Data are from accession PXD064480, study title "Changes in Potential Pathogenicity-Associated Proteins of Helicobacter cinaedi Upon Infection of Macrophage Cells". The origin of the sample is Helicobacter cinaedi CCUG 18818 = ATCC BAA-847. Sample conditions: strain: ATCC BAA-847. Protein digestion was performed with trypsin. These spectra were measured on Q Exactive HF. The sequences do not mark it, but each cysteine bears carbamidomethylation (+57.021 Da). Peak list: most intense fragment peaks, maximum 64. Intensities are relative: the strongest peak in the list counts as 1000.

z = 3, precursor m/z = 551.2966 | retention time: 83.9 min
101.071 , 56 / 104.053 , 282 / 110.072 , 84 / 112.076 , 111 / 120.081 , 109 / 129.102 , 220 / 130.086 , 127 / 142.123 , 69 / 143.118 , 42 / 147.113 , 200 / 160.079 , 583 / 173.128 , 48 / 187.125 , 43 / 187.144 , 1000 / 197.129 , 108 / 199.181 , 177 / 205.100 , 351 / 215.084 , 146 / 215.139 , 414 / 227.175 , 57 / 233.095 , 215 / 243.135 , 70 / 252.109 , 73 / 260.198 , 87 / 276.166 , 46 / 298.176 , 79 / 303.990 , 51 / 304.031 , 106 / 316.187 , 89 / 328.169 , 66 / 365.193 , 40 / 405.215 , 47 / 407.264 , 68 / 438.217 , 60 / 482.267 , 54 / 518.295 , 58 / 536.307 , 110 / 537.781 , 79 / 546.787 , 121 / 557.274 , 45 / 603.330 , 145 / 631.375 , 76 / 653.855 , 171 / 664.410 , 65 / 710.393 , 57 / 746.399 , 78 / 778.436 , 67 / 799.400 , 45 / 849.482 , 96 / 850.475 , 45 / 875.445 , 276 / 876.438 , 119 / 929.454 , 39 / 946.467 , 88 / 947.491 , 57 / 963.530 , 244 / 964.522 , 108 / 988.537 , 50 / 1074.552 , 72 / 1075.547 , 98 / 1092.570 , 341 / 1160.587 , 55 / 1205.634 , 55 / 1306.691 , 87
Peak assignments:
147.113: y_1 +K
260.198: y_2 +L
407.264: y_3 +F
536.307: y_4 +E
664.410: y_5 +K
778.436: y_6 +N
849.482: y_7 +A
963.530: y_8 +N
482.267: y_8(2+)
1092.570: y_9 +E
546.787: y_9(2+)
1205.634: y_10 +I
603.330: y_10(2+)
1306.691: y_11 +T
653.855: y_11(2+)
710.393: y_12(2+) +I
233.095: b_2 +MT
129.102: y_1-18
130.086: y_1-17
518.295: y_4-18
1074.552: y_9-18
1075.547: y_9-17
537.781: y_9-18(2+)
215.084: b_2-18
328.169: b_3-18
205.100: a_2
187.144: int TI-28
197.129: int TI-18
215.139: int TI
243.135: int IE
298.176: int TIT-18
316.187: int TIT
405.215: int KEF
104.053: M immonium
120.081: F immonium
Rank 1: MTITIENANKEFLK
Estimated confidence: high
Not ruled out: none found
Calculated monoisotopic mass: 1650.8651 Da | Error: +1.7 ppm | Organism: Helicobacter cinaedi | Order not fixed by the main ion series: M1-T2